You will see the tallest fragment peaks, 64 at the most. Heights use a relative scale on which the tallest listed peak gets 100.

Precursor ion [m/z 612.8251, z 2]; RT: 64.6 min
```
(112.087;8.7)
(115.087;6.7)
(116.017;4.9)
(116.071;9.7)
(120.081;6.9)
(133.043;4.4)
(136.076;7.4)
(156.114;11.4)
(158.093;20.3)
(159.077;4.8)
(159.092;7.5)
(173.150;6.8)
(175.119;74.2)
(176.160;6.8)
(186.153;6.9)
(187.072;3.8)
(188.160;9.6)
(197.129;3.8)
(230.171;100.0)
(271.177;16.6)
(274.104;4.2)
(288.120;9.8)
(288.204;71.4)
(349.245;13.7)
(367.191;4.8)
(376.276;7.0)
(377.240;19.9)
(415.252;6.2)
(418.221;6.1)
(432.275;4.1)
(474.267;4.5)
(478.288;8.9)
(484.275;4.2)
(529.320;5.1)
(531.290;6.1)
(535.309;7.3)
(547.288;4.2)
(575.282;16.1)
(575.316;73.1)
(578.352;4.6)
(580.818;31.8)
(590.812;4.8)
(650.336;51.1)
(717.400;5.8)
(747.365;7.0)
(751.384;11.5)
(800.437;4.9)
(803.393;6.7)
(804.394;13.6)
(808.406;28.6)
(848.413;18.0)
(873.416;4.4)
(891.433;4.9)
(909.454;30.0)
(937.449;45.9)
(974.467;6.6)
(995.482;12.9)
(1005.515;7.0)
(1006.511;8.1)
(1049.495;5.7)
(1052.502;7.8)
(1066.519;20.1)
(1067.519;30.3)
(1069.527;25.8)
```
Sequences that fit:
#1 [TMT6plex]-FTGDTGEIR | 0.99
Elemental formula: C50[13C]4H86N13[15N]O18
Calculated mass: 1223.6349 Da
Share of listed intensity explained: 64%
From protein: RuvB-like protein 2 (RVB2, Q12464)
Stretches of unproven order: none
Ions assigned:
```
(112.087;8.7) <immonium R-NH3>
(115.087;6.7) <?>
(116.017;4.9) <?>
(116.071;9.7) <?>
(120.081;6.9) <immonium F>
(133.043;4.4) <?>
(136.076;7.4) <?>
(156.114;11.4) <?>
(158.093;20.3) <y_1-NH3>
(159.077;4.8) <internal TG>
(159.092;7.5) <?>
(173.150;6.8) <?>
(175.119;74.2) <y_1>
(176.160;6.8) <?>
(186.153;6.9) <?>
(187.072;3.8) <internal GE>
(188.160;9.6) <?>
(197.129;3.8) <?>
(230.171;100.0) <whole tag>
(271.177;16.6) <y_2-NH3>
(274.104;4.2) <internal TGD>
(288.120;9.8) <internal TGE>
(288.204;71.4) <y_2>
(349.245;13.7) <a_1>
(367.191;4.8) <?>
(376.276;7.0) <?>
(377.240;19.9) <b_1>
(415.252;6.2) <?>
(418.221;6.1) <?>
(432.275;4.1) <?>
(474.267;4.5) <y_4>
(478.288;8.9) <b_2>
(484.275;4.2) <?>
(529.320;5.1) <?>
(531.290;6.1) <?>
(535.309;7.3) <b_3>
(547.288;4.2) <?>
(575.282;16.1) <?>
(575.316;73.1) <y_5>
(578.352;4.6) <?>
(580.818;31.8) <?>
(590.812;4.8) <?>
(650.336;51.1) <b_4>
(717.400;5.8) <?>
(747.365;7.0) <y_7>
(751.384;11.5) <b_5>
(800.437;4.9) <?>
(803.393;6.7) <?>
(804.394;13.6) <?>
(808.406;28.6) <b_6>
(848.413;18.0) <y_8>
(873.416;4.4) <?>
(891.433;4.9) <?>
(909.454;30.0) <a_7>
(937.449;45.9) <b_7>
(974.467;6.6) <?>
(995.482;12.9) <?>
(1005.515;7.0) <?>
(1006.511;8.1) <?>
(1049.495;5.7) <?>
(1052.502;7.8) <?>
(1066.519;20.1) <?>
(1067.519;30.3) <?>
(1069.527;25.8) <?>
```

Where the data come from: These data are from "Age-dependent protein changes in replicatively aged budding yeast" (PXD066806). Source organism: Saccharomyces cerevisiae. Recorded for this sample: strain: BY4743 (diploid); material: isolated nuclei. The digestion used trypsin. These spectra were measured on Q Exactive.